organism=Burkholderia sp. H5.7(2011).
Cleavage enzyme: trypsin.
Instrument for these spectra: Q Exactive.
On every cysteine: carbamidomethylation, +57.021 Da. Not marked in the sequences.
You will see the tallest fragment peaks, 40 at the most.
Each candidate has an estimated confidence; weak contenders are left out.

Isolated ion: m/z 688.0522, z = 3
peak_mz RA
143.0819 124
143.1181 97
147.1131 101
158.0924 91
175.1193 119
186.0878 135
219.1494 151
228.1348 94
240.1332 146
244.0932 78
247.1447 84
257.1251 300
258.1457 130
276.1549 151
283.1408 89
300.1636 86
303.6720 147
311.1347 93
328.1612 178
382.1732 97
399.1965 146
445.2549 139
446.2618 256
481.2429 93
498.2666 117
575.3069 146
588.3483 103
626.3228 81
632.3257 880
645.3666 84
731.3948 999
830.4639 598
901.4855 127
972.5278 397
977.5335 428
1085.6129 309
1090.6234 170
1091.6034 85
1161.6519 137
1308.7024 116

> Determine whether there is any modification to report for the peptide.
No reportable modification.

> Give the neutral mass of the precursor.
That works out to 2061.135 Da: (m/z − 1.00728) × 3.

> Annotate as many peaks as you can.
{"b2": 143.0819, "y1": 147.1131, "internal-AN-CO": 158.0924, "internal-AN": 186.0878, "internal-FV-CO": 219.1494, "internal-VQ": 228.1348, "internal-GEG": 244.0932, "internal-FV": 247.1447, "b3": 257.1251, "y2-H2O": 258.1457, "y2": 276.1549, "b4-NH3": 311.1347, "b4": 328.1612, "b5-NH3": 382.1732, "b5": 399.1965, "y4": 446.2618, "b6-NH3": 481.2429, "b6": 498.2666, "y5": 575.3069, "b7": 626.3228, "y6": 632.3257, "y7": 731.3948, "y8": 830.4639, "b9": 901.4855, "b10": 972.5278, "y9": 977.5335, "b11": 1085.6129, "y10": 1090.6234, "y11": 1161.6519}

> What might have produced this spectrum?
AANAAVQKFALFVVGEGIEK (confidence 99%)